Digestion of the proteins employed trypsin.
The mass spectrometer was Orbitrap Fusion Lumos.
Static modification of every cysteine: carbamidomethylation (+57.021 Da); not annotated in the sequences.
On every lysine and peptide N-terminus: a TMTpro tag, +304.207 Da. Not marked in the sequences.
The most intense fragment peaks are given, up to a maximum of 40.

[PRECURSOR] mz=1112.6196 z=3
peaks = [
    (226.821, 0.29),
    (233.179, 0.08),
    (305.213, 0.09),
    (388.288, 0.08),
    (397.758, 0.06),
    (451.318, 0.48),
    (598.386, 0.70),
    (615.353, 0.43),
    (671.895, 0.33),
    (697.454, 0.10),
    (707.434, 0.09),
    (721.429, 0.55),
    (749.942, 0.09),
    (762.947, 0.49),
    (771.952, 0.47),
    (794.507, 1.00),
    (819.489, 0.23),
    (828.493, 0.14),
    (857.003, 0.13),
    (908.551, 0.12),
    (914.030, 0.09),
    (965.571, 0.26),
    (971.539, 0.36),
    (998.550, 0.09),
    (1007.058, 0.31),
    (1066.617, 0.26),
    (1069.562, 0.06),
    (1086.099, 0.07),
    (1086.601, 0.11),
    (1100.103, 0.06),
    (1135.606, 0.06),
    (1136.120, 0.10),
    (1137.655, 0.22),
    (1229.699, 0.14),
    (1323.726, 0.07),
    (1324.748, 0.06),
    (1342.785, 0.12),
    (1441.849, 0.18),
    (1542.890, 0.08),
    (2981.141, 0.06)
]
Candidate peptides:
#1 FKETDLVTIGNDAWATGNPVFK (99%)
Modifications: only the fixed ones; Calculated mass: 3334.8383 Da; Precursor error: -0.4 ppm; Backbone bonds with an ion: 17 of 21; Observed mass: 3334.837 Da
Peak annotations:
whole tag: 305.213
y4 2+: 397.758
y1: 451.318
y2: 598.386
b5 2+: 615.353
b6 2+: 671.895
y3: 697.454
b7 2+: 721.429
b8-H2O 2+: 762.947
b8 2+: 771.952
y4: 794.507
b9-H2O 2+: 819.489
b9 2+: 828.493
b10 2+: 857.003
y5: 908.551
b11 2+: 914.030
y6: 965.571
b12 2+: 971.539
b13-NH3 2+: 998.550
b13 2+: 1007.058
y7: 1066.617
b14 2+: 1100.103
b15 2+: 1135.606
y8: 1137.655
b5: 1229.699
y9: 1323.726
b6: 1342.785
b7: 1441.849
b8: 1542.890